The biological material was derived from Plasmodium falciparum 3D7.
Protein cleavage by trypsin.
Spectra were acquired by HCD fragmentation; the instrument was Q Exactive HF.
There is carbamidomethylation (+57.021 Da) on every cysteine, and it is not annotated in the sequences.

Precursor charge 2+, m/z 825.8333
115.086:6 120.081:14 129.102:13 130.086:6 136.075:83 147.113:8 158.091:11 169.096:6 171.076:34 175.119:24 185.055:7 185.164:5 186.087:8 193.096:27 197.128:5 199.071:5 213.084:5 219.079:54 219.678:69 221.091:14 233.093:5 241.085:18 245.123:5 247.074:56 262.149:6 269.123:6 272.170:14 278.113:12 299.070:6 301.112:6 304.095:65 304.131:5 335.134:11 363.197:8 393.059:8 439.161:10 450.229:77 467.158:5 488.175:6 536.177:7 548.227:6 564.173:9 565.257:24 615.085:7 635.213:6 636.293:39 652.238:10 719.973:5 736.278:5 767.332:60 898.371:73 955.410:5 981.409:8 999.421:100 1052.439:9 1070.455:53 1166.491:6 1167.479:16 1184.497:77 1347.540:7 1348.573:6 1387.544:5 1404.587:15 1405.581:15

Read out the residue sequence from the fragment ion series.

With a charge of 2+, the precursor at m/z 825.8333 amounts to 1649.652 Da as a neutral molecule.

y ions in order from the C-terminus, measured from water plus a proton (19.018):
y1 175.119: +156.101 = R
y2 262.149: +87.030 = S
y3 363.197: +101.048 = T
y4 450.229: +87.032 = S
y5 565.257: +115.028 = D
y6 636.293: +71.036 = A
y7 767.332: +131.039 = M
y8 898.371: +131.039 = M
y9 999.421: +101.050 = T
y10 1070.455: +71.034 = A
y11 1184.497: +114.042 = N
y13 1404.587: +220.090 = perhaps G + Y (order unknown)
Step from the last y ion to MH+: 246.07 = perhaps D + M (order unknown)

b series, reading in from the N-terminus, initial value a proton (1.007):
b2 247.074: +246.067 = perhaps D + M (order unknown)
b3 304.095: +57.021 = G
b4 467.158: +163.063 = Y
b6 652.238: +185.080 = perhaps A + N, or G + Q (order unknown)

These steps get as far as <246.067>GYNATMMADSTSR, leaving the gaps open.

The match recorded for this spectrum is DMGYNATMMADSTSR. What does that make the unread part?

The gap of 246.067 is DM, calculated 246.067.
Whole peptide: calculated 1649.648 Da, measured 1649.652.

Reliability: 99%
Marked peaks: 999.42 (y9), 136.08 (Y immonium), 450.23 (y4), 1184.50 (y11), 898.37 (y8), 304.10 (b3), 767.33 (y7), 247.07 (b2), 219.08 (a2), 1070.46 (y10), 636.29 (y6), 193.10 (internal GY-CO), 175.12 (y1), 565.26 (y5), 1167.48 (y11-NH3), 1405.58 (y13 13C), 1404.59 (y13), 221.09 (internal GY), 278.11 (internal YN), 158.09 (y1-NH3), 335.13 (internal GYN), 439.16 (a4), 652.24 (b6), 564.17 (b5-NH3), 1052.44 (y10-H2O), 186.09 (internal NA), 981.41 (y9-H2O), 363.20 (y3), 635.21 (b6-NH3), 262.15 (y2), 548.23 (y5-NH3), 1166.49 (y11-H2O), 304.13 (internal ATM), 1387.54 (y13-NH3), 245.12 (y2-NH3), 467.16 (b4), 233.09 (internal TM)